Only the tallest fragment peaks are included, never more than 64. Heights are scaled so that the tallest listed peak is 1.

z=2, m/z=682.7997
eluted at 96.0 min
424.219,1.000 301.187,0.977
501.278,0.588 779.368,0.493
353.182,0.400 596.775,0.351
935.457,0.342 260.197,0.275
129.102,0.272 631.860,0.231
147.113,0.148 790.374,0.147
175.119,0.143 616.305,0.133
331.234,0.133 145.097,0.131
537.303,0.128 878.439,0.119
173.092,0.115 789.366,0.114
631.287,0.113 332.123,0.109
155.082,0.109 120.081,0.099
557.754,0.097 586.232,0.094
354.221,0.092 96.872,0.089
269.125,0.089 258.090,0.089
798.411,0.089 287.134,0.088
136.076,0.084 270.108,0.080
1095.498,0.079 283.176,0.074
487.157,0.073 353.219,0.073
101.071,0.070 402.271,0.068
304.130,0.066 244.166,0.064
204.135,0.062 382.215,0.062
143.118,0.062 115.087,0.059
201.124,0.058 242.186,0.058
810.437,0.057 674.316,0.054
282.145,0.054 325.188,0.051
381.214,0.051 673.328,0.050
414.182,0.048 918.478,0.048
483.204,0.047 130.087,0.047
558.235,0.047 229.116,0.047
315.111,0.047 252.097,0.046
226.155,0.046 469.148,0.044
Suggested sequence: DGPC(+57.02)GVYDPASAR (confidence 99%)
Mods: carbamidomethylation on C4
Formula: C56H85N17O21S
Precursor mass error: +1.6 ppm
Intensity explained: 30%
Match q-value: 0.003
Neutral mass: 1363.585 Da
Specificity: one end was not made by the enzyme
Peaks accounted for:
* 175.119 = y1
* 501.278 = y5
* 616.305 = y6
* 779.368 = y7
* 878.439 = y8
* 935.457 = y9
* 1095.498 = y10
* 596.775 = y11^2
* 270.108 = b3
* 487.157 = b5
* 586.232 = b6
* 252.097 = b3-H2O
* 469.148 = b5-H2O
* 558.235 = a6
* 315.111 = int GPC(+57.02)
* 414.182 = int PC(+57.02)GV
* 136.076 = imm(Y)

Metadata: Recorded for this sample: organism: Synechococcus; treatment: cyanophage infection. Protein digestion was performed with trypsin. Instrument: Q Exactive, HCD.